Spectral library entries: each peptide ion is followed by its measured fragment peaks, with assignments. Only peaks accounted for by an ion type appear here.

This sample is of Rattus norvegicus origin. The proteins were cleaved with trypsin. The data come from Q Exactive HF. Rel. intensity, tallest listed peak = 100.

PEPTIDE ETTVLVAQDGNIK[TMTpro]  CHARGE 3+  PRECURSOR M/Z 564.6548
(203.103 : 4.00) "a2"
(213.087 : 7.11) "b2-H2O"
(287.099 : 6.32) "int(DGN)"
(305.214 : 16.89) "cleaved tag"
(314.135 : 16.41) "b3-H2O"
(314.208 : 3.88) "int(TVL)"
(332.145 : 4.27) "b3"
(413.203 : 17.00) "b4-H2O"
(431.214 : 5.39) "b4"
(451.320 : 100.00) "y1"
(526.287 : 7.35) "b5-H2O"
(544.298 : 4.04) "b5"
(678.448 : 6.52) "y3"
(718.443 : 4.71) "y4-NH3"
(735.469 : 7.77) "y4"
(833.469 : 10.53) "y5-NH3"
(850.496 : 6.64) "y5"
Probability correct: 99%

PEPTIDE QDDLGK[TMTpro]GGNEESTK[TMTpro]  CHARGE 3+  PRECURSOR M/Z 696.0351
(244.093 : 5.03) "b2"
(305.214 : 12.22) "cleaved tag"
(451.320 : 49.17) "y1"
(552.368 : 48.23) "y2"
(639.400 : 100.00) "y3"
(750.431 : 13.10) "y4-H2O"
(768.442 : 59.98) "y4"
(879.475 : 10.87) "y5-H2O"
(897.485 : 32.41) "y5"
(961.528 : 17.45) "b6"
(1000.539 : 19.40) "b7-H2O"
(1011.530 : 14.77) "y6"
(1018.550 : 23.00) "b7"
(1068.549 : 22.07) "y7"
(1075.571 : 42.96) "b8"
(1107.561 : 5.97) "y8-H2O"
(1125.571 : 51.06) "y8"
(1189.614 : 17.05) "b9"
(1301.632 : 8.03) "b10-NH3"
(1318.658 : 14.45) "b10"
(1447.701 : 13.60) "b11"
(2086.088 : 99.61) "precursor"
Probability correct: 99%

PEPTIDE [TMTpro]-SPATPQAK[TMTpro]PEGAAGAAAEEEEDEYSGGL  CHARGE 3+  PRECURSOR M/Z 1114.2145
(136.076 : 8.04) "Y immonium"
(189.123 : 4.66) "y2"
(241.082 : 2.55) "int(EE-H2O)"
(245.077 : 3.85) "int(ED)"
(246.145 : 2.27) "y3"
(259.093 : 3.37) "int(EE)"
(305.215 : 6.78) "cleaved tag"
(333.177 : 4.36) "y4"
(356.109 : 2.62) "int(EED-H2O)"
(374.119 : 2.25) "int(EED)"
(392.247 : 22.44) "b1"
(496.240 : 3.82) "y5"
(532.342 : 2.14) "a3"
(560.337 : 10.05) "b3"
(633.390 : 3.12) "a4"
(643.373 : 2.14) "b4-H2O"
(661.384 : 27.15) "b4"
(729.458 : 8.49) "int(PQAK[TMTpro])"
(886.495 : 4.99) "b6"
(957.533 : 3.87) "b7"
(1327.529 : 3.95) "y12"
(1361.841 : 10.70) "a8"
(1371.823 : 2.76) "b8-H2O"
(1389.835 : 100.00) "b8"
(1615.930 : 11.35) "b10"
(1672.951 : 7.10) "b11"
(1715.995 : 6.29) "a12"
(1743.988 : 16.76) "b12"
(1815.026 : 17.58) "b13"
(1872.046 : 12.66) "b14"
(1915.081 : 6.99) "a15"
(1943.085 : 22.83) "b15"
(2014.122 : 21.88) "b16"
(2085.159 : 12.98) "b17"
(2214.205 : 13.07) "b18"
(2343.245 : 6.52) "b19"
(2845.382 : 2.80) "b23"
Probability correct: 99%

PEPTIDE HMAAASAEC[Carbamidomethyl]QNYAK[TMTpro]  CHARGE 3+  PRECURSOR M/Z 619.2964
(110.071 : 42.24) "H immonium"
(136.076 : 45.21) "Y immonium"
(159.077 : 3.86) "int(AS)"
(201.087 : 5.18) "int(AE)"
(241.112 : 4.14) "a2"
(269.107 : 31.10) "b2"
(276.123 : 4.38) "b6-H2O++"
(289.097 : 14.31) "int(C[Carbamidomethyl]Q)"
(305.215 : 15.44) "cleaved tag"
(311.642 : 7.12) "b7-H2O++"
(322.133 : 9.56) "b3-H2O"
(340.144 : 12.38) "b3"
(385.170 : 5.12) "b8++"
(403.140 : 6.00) "int(C[Carbamidomethyl]QN)"
(411.181 : 14.98) "b4"
(451.320 : 90.28) "y1"
(482.218 : 26.78) "b5"
(522.357 : 100.00) "y2"
(541.256 : 5.38) "a6"
(551.240 : 21.31) "b6-H2O"
(569.250 : 18.31) "b6"
(612.293 : 5.62) "a7"
(622.277 : 21.86) "b7-H2O"
(640.287 : 29.96) "b7"
(685.421 : 31.01) "y3"
(741.336 : 8.37) "a8"
(751.319 : 5.80) "b8-H2O"
(769.330 : 53.86) "b8"
(782.435 : 14.70) "y4-NH3"
(799.466 : 14.67) "y4"
(901.369 : 4.60) "a9"
(910.495 : 9.86) "y5-NH3"
(929.363 : 10.14) "b9"
(1057.420 : 4.88) "b10"
(1154.439 : 3.66) "b11-NH3"
(1171.460 : 7.51) "b11"
Probability correct: 99%